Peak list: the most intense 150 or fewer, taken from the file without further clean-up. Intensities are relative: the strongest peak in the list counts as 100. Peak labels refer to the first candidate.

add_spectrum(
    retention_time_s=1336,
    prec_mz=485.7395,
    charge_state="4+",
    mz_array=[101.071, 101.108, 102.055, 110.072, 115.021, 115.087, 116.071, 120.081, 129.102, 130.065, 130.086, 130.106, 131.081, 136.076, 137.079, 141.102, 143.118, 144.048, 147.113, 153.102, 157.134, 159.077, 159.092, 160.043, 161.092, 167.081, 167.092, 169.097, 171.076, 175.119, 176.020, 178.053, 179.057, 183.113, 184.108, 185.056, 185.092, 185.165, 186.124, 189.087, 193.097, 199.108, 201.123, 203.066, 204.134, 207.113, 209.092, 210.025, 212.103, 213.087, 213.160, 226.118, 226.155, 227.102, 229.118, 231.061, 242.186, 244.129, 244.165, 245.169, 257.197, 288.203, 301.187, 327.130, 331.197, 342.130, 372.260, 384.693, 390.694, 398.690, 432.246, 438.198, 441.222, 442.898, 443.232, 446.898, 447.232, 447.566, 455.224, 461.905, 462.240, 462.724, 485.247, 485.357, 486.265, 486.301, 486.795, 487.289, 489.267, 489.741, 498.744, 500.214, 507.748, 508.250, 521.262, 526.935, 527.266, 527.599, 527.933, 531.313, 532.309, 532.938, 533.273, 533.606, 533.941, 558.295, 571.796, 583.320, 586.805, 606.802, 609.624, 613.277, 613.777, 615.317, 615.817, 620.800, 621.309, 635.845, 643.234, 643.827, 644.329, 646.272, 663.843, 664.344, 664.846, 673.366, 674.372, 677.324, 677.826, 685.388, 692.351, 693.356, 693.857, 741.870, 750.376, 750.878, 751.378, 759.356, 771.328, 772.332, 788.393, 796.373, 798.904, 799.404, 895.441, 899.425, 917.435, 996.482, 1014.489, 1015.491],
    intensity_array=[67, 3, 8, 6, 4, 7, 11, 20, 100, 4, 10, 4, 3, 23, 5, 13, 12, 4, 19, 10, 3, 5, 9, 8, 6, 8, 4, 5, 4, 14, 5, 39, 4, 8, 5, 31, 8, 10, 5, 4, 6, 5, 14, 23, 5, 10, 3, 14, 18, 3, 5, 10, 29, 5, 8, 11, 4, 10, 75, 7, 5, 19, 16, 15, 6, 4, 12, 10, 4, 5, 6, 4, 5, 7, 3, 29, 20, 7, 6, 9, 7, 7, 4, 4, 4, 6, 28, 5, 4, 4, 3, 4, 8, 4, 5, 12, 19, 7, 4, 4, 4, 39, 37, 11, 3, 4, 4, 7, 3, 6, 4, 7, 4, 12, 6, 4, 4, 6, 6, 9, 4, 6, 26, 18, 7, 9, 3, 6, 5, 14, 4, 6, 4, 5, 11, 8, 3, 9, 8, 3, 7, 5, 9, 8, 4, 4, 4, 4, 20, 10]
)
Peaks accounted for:
ion	m/z
y1 +K	147.113
y2 +P	244.165
y3 +K	372.260
y5 +WD	673.366
y6 +D	788.393
y7 +E	917.435
y8 +P	1014.489
y8 2+	507.748
y9 2+ +K	571.796
y10 2+ +K	635.845
y11 2+ +D	693.356
y12 2+ +N	750.376
y13 2+ +P	798.904
y13 3+	532.938
y15 3+ +DD	609.624
b2 +ID	229.118
y1-H2O	129.102
y1-NH3	130.086
y2-H2O	226.155
y7-H2O	899.425
y8-H2O	996.482
y8-H2O 2+	498.744
y12-NH3 2+	741.870
b8-NH3 2+	455.224
a2	201.123
internal DPN	327.130
internal PED	342.130
internal NDKK	486.265
internal PNDKK	583.320
internal PEDWD	643.234
internal PEDWDK	771.328
Imm-K	101.108
Imm-E	102.055
Imm-W	159.092
y1-H2O 13C	130.106
y2 13C	245.169
y8 2+ 13C	508.250
y13 3+ 13C	533.273
y13 3+ 13C2	533.606
y13 3+ 13C3	533.941
y5 13C	674.372
y11 2+ 13C	693.857
y12 2+ 13C	750.878
y12 2+ 13C2	751.378
internal PEDWDK 13C	772.332
y13 2+ 13C	799.404
y8 13C	1015.491
Proposed peptide: IDDPNDKKPEDWDKPK (prob. 0.99)
Chemical formula: C85H130N22O30; Bonds covered: 14 of 15; Neutral mass: 1938.929 Da; Residues whose order the peaks leave open: W12-D13

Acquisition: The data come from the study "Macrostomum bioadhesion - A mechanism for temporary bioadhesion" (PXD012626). This sample is of Macrostomum lignano origin. Sample details: strain: DV1; material: adhesive footprints. Enzyme: trypsin. Data were collected with HCD fragmentation on Q Exactive.